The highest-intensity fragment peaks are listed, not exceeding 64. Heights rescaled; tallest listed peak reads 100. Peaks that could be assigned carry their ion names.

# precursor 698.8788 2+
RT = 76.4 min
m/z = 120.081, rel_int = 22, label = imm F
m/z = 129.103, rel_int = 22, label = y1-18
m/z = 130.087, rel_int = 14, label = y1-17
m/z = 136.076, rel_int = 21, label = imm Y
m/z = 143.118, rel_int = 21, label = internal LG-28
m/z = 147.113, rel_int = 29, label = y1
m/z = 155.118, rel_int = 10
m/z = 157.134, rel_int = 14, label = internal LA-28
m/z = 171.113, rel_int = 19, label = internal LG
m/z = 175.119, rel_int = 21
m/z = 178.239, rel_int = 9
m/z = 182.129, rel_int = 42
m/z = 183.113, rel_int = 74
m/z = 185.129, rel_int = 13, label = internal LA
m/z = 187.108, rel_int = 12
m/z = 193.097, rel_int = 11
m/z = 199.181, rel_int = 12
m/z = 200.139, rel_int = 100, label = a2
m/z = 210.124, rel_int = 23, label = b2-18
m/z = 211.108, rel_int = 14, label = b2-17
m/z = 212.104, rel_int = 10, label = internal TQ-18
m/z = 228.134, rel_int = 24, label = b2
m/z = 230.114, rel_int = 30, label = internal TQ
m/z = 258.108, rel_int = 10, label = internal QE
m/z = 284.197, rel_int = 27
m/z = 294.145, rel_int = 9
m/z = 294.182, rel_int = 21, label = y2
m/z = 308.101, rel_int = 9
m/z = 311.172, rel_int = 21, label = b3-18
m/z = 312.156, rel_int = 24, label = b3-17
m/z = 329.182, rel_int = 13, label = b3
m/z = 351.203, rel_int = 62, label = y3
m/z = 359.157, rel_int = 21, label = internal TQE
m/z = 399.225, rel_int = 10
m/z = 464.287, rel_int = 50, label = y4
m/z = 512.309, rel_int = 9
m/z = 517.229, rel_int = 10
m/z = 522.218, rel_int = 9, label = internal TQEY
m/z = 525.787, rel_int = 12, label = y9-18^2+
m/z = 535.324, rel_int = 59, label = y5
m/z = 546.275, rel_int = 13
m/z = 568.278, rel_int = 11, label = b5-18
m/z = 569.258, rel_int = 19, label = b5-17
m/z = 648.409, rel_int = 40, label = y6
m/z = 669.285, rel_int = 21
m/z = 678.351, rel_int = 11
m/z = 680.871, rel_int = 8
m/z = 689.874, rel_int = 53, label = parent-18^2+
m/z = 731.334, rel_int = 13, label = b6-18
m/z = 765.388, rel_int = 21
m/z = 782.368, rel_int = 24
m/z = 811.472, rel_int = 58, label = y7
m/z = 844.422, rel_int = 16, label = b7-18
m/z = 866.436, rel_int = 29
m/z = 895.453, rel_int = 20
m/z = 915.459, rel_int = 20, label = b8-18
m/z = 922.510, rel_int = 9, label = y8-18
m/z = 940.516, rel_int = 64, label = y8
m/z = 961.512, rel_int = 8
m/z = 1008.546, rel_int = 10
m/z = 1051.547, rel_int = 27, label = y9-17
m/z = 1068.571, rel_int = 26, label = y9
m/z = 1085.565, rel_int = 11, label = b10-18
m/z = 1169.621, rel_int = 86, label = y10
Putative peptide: QVTQEYLALGFK (99%)
Chemical formula: C65H101N15O19
Error: +2.3 ppm
Share of listed intensity explained: 72%
Bond coverage: 10 of 11
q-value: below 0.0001
Observed mass: 1395.743 Da
Order not shown by the fragments: Q1-V2

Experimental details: The sample is from Moorella thermoacetica ATCC 39073. Experimental condition: strain: ATCC 39073. The proteins had been digested by trypsin. Data were collected with HCD fragmentation on Orbitrap Fusion Lumos.